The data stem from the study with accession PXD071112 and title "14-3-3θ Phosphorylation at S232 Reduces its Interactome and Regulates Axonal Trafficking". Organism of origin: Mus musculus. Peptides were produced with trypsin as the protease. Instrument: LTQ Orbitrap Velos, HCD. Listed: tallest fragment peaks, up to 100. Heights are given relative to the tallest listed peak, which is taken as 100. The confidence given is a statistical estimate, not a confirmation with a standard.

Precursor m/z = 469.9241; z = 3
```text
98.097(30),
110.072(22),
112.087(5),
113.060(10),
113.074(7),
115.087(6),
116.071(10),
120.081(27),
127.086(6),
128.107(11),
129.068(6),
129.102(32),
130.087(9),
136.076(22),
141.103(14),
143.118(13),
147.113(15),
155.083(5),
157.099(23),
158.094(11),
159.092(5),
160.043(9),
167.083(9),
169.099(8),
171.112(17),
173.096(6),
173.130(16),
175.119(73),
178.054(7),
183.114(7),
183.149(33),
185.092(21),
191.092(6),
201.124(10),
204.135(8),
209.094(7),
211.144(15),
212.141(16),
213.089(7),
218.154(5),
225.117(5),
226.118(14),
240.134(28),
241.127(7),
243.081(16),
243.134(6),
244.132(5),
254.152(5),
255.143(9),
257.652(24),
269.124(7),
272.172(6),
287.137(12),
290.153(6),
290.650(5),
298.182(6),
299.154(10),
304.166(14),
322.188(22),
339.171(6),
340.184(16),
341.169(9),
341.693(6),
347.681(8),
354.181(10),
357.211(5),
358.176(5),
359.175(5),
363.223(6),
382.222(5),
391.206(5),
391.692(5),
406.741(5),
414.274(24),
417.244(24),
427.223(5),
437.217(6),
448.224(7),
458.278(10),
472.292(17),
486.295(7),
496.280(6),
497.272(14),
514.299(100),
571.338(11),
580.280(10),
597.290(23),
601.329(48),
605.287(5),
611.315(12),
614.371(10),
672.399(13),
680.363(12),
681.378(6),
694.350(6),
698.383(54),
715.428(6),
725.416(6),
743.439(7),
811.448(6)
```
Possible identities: {"[Delta:H(2)C(2)]-VNNKDLPSPIER": 0.90}
Mods: an acetaldehyde adduct on the N-terminus; Calculated mass: 1406.7518 Da; Intensity explained: 41%; Neutral mass: 1406.750 Da; Residues whose order the peaks leave open: V1-N2, K4-D5
Fragment ions: 175.119 is y1 | 304.166 is y2 | 417.244 is y3 | 514.299 is y4 | 257.652 is y4(2+) | 601.329 is y5 | 698.383 is y6 | 240.134 is b2 | 354.181 is b3 | 597.290 is b5 | 299.154 is b5(2+) | 158.094 is y1-NH3 | 287.137 is y2-NH3 | 496.280 is y4-H2O | 497.272 is y4-NH3 | 680.363 is y6-H2O | 580.280 is b5-NH3 | 290.153 is b5-H2O(2+) | 98.097 is a1 | 212.141 is a2 | 340.184 is internal PIE | 357.211 is internal KDL | 112.087 is imm(R-NH3)